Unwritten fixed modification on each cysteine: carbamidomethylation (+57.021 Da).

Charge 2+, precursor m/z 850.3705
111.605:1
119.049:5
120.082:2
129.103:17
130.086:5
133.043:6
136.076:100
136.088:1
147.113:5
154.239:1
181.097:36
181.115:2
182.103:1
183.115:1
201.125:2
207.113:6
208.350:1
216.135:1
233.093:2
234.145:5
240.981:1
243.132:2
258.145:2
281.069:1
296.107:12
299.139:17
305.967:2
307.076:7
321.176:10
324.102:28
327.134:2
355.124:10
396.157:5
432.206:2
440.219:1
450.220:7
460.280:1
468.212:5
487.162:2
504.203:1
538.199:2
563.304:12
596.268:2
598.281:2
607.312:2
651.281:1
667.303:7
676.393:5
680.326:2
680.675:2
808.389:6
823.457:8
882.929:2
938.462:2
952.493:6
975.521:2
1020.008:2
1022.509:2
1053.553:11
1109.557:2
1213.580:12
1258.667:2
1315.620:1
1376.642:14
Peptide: YCYCTEFILESSK
Estimated probability: 99%
Mods: only the fixed ones
Share of listed intensity explained: 64%
Cleavages seen: 11 of 12
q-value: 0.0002
Protein match: Phosphatase (CD630_25610, Q182P9)
Position in protein: 236-248
Taxon: Clostridioides difficile
Residues the ladder does not order: Y1-C2
Matched peaks:
120.082 imm. F
129.103 y(1)-18
130.086 y(1)-17
133.043 imm. C(cam)
136.076 imm. Y
147.113 y(1)
216.135 y(2)-18
234.145 y(2)
243.132 int(LE)
296.107 a(2)
321.176 y(3)
324.102 b(2)
432.206 y(4)-18
450.220 y(4)
487.162 b(3)
538.199 int(CTEF)
563.304 y(5)
676.393 y(6)
823.457 y(7)
952.493 y(8)
1053.553 y(9)
1213.580 y(10)
1376.642 y(11)

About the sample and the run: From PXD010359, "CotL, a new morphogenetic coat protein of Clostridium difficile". The sample was obtained from Clostridioides difficile 630. Sample conditions: strain: 630; material: spores; extract: total spore proteins, urea 8 M. Digestion was done with trypsin. These are HCD spectra acquired on Q Exactive HF.